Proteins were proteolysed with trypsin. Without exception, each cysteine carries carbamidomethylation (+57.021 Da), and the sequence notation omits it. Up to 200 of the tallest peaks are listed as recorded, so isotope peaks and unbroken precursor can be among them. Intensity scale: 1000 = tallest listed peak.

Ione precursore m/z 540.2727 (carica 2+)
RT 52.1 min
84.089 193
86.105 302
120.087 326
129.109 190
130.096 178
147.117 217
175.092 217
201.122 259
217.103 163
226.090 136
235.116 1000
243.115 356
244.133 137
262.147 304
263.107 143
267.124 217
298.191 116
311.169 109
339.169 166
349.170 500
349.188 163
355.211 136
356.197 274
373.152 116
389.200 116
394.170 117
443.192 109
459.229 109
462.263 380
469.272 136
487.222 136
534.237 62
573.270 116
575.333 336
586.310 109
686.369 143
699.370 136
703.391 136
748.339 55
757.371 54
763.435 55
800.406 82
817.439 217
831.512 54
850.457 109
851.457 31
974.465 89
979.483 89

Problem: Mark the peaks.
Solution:
y1+ 147.117
y2+ 262.147
y3+ 349.170
y4+ 462.263
y5+ 575.333
y6+ 703.391
y7+ 817.439
b2+ 263.107
y2-H2O+ 244.133
y6-NH3+ 686.369
b7-H2O+ 800.406
a2+ 235.116
int. LS 201.122
int. NQ 243.115
int. NQL 356.197
int. NQLL 469.272

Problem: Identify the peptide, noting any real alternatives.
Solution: DFNQLLSDK (secure)

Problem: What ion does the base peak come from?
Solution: m/z 235.116 corresponds to a2+, i.e. the first 2 residues (DF), charge 1+, minus CO.

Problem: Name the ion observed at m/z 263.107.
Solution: At m/z 263.107: b2+, corresponding to the first 2 residues (DF), charge 1+.

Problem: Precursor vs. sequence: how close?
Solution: The expected m/z is 540.2720, making the error +1.3 ppm.